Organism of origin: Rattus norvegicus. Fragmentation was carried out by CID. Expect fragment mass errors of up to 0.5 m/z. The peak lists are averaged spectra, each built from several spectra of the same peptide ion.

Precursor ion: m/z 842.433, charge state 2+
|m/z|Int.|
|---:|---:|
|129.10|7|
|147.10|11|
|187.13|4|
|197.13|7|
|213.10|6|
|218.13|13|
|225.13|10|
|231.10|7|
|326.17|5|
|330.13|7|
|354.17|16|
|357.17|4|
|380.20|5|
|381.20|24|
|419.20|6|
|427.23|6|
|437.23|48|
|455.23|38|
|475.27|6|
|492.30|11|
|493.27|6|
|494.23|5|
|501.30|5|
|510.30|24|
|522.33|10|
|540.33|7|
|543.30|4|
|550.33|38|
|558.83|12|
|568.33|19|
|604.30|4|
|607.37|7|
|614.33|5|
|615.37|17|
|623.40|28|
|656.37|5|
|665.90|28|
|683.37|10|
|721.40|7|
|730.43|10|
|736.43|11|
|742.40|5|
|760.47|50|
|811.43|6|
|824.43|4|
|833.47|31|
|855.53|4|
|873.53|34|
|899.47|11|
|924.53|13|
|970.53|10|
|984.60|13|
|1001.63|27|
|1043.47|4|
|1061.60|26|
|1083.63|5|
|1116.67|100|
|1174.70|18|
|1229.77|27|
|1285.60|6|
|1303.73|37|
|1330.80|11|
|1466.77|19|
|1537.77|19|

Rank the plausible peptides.
Q[-17.0265]LETIDQLHLEYAK, probability 99%

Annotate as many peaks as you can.
129.10 (y(1)-H2O) | 147.10 (y(1)) | 197.13 (a(2)) | 218.13 (y(2)) | 225.13 (b(2)) | 326.17 (a(3)) | 354.17 (b(3)) | 381.20 (y(3)) | 427.23 (a(4)) | 437.23 (b(4)-H2O or y(7)++) | 455.23 (b(4)) | 492.30 (y(4)-H2O or y(8)-H2O++) | 501.30 (y(8)++) | 510.30 (y(4)) | 540.33 (a(5)) | 550.33 (b(5)-H2O) | 558.83 (y(9)++) | 568.33 (b(5)) | 615.37 (y(10)++) | 623.40 (y(5)) | 665.90 (y(11)++) | 683.37 (b(6)) | 721.40 (y(12)-H2O++) | 730.43 (y(12)++) | 742.40 (y(6)-H2O) | 760.47 (y(6)) | 811.43 (b(7)) | 833.47 (p-H2O++) | 855.53 (y(7)-H2O) | 873.53 (y(7)) | 924.53 (b(8)) | 984.60 (y(8)-NH3) | 1001.63 (y(8)) | 1043.47 (b(9)-H2O) | 1061.60 (b(9)) | 1116.67 (y(9)) | 1174.70 (b(10)) | 1229.77 (y(10)) | 1285.60 (b(11)-H2O) | 1303.73 (b(11)) | 1330.80 (y(11)) | 1466.77 (b(12)) | 1537.77 (b(13))

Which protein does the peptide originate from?
Alpha-actinin-4 (Actn4, Q9QXQ0), residues 522 to 535.

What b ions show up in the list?
b2, b3, b4, b5, b6, b7, b8, b9, b10, b11, b12 and b13.

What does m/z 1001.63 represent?
What appears at m/z 1001.63 is y(8), namely the last 8 residues (QLHLEYAK), charge 1+.